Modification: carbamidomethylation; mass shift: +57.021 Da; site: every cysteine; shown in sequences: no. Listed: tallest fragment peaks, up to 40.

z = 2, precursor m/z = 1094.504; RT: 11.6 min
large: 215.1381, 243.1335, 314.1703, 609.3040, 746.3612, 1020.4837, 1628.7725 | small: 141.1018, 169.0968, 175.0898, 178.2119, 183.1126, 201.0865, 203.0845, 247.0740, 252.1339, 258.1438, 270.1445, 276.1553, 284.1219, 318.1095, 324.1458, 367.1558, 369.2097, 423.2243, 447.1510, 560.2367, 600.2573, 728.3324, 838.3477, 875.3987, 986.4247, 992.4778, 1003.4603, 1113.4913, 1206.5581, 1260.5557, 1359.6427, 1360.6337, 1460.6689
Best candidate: IEAMDPATVEQQEHWFEK 99%
Modifications: none | Chemical formula: C97H142N24O32S | Theoretical neutral mass: 2186.9943 Da | Share of listed intensity explained: 85% | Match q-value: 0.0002 | Precursor neutral mass: 2186.993 Da
Fragment annotation: y2 276.1553; y3 423.2243; y4 609.3040; y5 746.3612; y6 875.3987; y7 1003.4603; y9 1260.5557; y10 1359.6427; y11 1460.6689; y13 1628.7725; b2 243.1335; b3 314.1703; b5 560.2367; b7 728.3324; y2-H2O 258.1438; y7-NH3 986.4247; y8-H2O 1113.4913; a2 215.1381; int. PA-CO 141.1018; int. PA 169.0968; int. AM-CO 175.0898; int. EA 201.0865; int. AM 203.0845; int. MD 247.0740; int. PAT-H2O 252.1339; int. PAT 270.1445; int. DPA 284.1219; int. AMD 318.1095; int. HW 324.1458; int. PATV 369.2097; int. EAMD 447.1510; int. EHWF 600.2573

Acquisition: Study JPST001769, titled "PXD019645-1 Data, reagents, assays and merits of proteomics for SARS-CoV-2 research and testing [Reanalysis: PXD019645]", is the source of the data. The peptides come from proteins digested with trypsin. The spectra were recorded on Orbitrap Fusion Lumos.